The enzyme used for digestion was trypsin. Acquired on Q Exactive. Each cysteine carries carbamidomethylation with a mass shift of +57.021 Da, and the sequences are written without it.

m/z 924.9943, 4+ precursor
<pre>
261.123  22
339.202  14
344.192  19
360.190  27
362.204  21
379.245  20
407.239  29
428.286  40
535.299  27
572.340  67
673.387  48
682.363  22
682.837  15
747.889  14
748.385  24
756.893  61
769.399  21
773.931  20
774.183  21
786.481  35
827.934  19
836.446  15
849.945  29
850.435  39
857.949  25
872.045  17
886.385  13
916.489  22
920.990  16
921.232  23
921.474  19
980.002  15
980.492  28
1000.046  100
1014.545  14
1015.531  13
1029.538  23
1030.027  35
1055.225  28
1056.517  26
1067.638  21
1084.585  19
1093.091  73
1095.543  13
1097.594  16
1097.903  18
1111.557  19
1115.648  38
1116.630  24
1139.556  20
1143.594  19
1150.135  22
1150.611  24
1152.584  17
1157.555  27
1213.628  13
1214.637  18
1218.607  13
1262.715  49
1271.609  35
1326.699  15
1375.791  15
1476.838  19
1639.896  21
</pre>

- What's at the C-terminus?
  Residue: lysine (K).

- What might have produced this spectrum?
  GVLHQFSGTETNKIWPYVYTLFSNKITPIQSK
Confidence: very high, 99%

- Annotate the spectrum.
  261.12 [int PY], 339.20 [int PIQ], 344.19 [y3-H2O+], 360.19 [int PYV], 362.20 [y3+], 379.25 [a4+], 407.24 [b4+], 535.30 [b5+], 572.34 [y5+], 673.39 [y6+], 682.36 [b6+], 747.89 [b14-H2O++], 748.39 [b14-NH3++], 756.89 [b14++], 769.40 [b7+], 786.48 [y7+], 849.95 [b15++], 980.00 [b17++], 1000.05 [y17++], 1029.54 [b18++], 1056.52 [b10+], 1084.59 [y18-NH3++], 1093.09 [y18++], 1097.59 [y28+++], 1115.65 [y10+], 1139.56 [b11-H2O+], 1152.58 [b20-H2O++], 1157.56 [b11+], 1262.72 [y11+], 1271.61 [b12+], 1375.79 [y12+], 1476.84 [y13+], 1639.90 [y14+]

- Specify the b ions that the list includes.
  b4, b5, b6, b7, b10, b11, b12, b14, b15, b17 and b18.